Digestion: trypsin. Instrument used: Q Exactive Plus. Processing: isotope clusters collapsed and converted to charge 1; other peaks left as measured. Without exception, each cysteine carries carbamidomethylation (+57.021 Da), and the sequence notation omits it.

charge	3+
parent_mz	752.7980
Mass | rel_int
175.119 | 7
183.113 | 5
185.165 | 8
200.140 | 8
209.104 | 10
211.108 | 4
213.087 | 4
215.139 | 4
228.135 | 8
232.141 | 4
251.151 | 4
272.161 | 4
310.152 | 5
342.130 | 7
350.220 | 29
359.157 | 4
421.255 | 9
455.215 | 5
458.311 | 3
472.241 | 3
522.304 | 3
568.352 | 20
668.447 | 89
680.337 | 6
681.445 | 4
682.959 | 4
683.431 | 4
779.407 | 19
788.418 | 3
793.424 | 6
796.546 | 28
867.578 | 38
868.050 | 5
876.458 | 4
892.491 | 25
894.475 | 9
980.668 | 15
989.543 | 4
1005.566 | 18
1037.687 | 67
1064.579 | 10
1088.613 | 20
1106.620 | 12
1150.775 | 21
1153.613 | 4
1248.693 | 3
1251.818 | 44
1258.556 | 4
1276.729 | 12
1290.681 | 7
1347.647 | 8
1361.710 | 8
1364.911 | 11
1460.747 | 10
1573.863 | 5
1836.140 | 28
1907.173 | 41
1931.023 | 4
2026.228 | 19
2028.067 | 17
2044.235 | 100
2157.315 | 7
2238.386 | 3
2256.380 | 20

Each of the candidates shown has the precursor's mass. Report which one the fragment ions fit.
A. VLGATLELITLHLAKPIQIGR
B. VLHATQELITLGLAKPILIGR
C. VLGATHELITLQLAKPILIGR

VLHATQELITLGLAKPILIGR, choice B.

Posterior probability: 99%
Fragment assignments: 175.119 (y1), 185.165 (a2), 200.140 (int AK), 209.104 (int HA), 215.139 (int IT), 232.141 (y2), 251.151 (int LH), 272.161 (int TLG), 310.152 (int HAT), 350.220 (b3), 359.157 (int TQE), 421.255 (b4), 458.311 (y4), 472.241 (int TQEL), 522.304 (b5), 668.447 (y6), 682.959 (y13^2), 779.407 (b7), 796.546 (y7), 867.578 (y8), 868.050 (y16^2), 892.491 (b8), 980.668 (y9), 1005.566 (b9), 1037.687 (y10), 1088.613 (b10-H2O), 1106.620 (b10), 1150.775 (y11), 1251.818 (y12), 1276.729 (b12), 1364.911 (y13), 1836.140 (y17), 1907.173 (y18), 2026.228 (y19-H2O), 2044.235 (y19), 2157.315 (y20), 2256.380 (precursor)